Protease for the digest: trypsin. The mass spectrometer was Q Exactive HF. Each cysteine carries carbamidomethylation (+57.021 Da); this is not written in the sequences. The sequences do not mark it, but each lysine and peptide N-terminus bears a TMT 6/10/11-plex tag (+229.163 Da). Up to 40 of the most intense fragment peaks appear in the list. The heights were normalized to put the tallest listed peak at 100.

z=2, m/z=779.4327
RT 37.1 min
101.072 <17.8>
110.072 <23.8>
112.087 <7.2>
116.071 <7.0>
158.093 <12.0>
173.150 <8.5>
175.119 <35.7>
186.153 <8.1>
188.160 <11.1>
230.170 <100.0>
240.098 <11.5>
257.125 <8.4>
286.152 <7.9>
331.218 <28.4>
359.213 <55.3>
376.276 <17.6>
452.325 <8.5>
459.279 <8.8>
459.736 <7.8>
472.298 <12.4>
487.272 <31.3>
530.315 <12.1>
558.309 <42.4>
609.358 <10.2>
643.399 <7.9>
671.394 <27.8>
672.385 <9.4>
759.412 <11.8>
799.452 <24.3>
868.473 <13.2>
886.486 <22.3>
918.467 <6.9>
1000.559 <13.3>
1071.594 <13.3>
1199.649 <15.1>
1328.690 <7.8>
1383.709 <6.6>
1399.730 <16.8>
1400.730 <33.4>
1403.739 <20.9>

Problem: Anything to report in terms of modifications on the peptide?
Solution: No.

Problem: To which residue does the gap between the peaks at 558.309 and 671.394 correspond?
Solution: Taking the difference yields 113.085, in agreement with leucine or isoleucine (L/I), residue mass 113.084.

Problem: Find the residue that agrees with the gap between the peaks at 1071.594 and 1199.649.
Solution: The interval measures 128.055 and matches glutamine (Q), residue mass 128.059.

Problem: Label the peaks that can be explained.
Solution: 175.119 y1, 672.385 y5, 759.412 y6, 1000.559 y8, 1071.594 y9, 1199.649 y10, 359.213 b1, 487.272 b2, 558.309 b3, 671.394 b4, 799.452 b5, 886.486 b6, 158.093 y1-NH3, 286.152 y2-NH3, 868.473 b6-H2O, 331.218 a1, 459.279 a2, 530.315 a3, 643.399 a4, 257.125 int. QQ, 101.072 immonium Q, 112.087 immonium R-NH3, 230.170 tag ion

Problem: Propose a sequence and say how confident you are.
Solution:
* EQALQSLQQQR | almost certain

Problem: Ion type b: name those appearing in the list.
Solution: b1, b2, b3, b4, b5 and b6.

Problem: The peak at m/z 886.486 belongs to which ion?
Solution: m/z 886.486 corresponds to b6, i.e. the first 6 residues (EQALQS), charge 1+.

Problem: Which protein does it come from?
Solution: Early endosome antigen 1 (Eea1, Q8BL66), residues 747 to 757.